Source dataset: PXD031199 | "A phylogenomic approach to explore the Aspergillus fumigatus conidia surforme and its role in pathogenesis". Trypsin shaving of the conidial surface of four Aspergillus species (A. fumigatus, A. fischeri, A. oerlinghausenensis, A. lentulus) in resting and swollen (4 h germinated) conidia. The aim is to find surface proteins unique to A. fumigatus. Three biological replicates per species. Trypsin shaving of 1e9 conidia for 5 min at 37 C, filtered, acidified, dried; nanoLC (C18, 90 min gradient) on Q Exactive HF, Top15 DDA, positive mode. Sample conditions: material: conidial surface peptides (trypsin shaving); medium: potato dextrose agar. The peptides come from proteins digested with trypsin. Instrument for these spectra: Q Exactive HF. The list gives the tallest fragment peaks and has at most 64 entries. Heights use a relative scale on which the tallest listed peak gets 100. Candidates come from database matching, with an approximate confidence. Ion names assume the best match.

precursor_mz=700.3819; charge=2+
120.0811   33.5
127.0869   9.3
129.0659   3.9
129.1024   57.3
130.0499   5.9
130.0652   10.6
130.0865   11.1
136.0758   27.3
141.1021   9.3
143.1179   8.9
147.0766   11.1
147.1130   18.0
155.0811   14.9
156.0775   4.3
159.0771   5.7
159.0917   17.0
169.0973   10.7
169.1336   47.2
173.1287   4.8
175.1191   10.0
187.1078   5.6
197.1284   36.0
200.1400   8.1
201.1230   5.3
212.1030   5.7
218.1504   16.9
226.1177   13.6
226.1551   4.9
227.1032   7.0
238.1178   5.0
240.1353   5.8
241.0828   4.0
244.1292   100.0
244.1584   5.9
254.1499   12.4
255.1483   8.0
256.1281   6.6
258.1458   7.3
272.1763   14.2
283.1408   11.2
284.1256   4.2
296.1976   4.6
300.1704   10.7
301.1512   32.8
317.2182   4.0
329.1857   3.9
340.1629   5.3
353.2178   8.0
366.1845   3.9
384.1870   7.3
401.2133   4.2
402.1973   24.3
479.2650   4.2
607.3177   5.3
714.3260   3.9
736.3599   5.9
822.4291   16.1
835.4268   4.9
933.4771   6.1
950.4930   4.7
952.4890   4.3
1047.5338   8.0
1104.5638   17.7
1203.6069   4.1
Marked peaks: 120.0811 F immonium, 129.1024 y1-H2O, 130.0865 y1-NH3, 147.1130 y1, 169.1336 a2, 197.1284 b2, 200.1400 y2-H2O, 201.1230 y2-NH3, 218.1504 y2, 254.1499 PVG internal, 283.1408 GPQ internal, 296.1976 b3, 317.2182 y3, 340.1629 GPQG internal, 353.2178 b4, 822.4291 y8, 835.4268 b9, 933.4771 y9-NH3, 950.4930 y9, 1047.5338 y10, 1104.5638 y11
Plausible peptides: {"VPVGPQGAEFTVAK": "high, 99%"}
Modifications: none
Formula: C64H102N16O19
Theoretical neutral mass: 1398.7507 Da
Precursor error: -1.0 ppm
Explained intensity: 42%
Bonds covered: 9 of 13
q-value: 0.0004
Measured neutral mass: 1398.749 Da
Order not fixed by the main ion series: V1-P2, G7-E9, F10-T11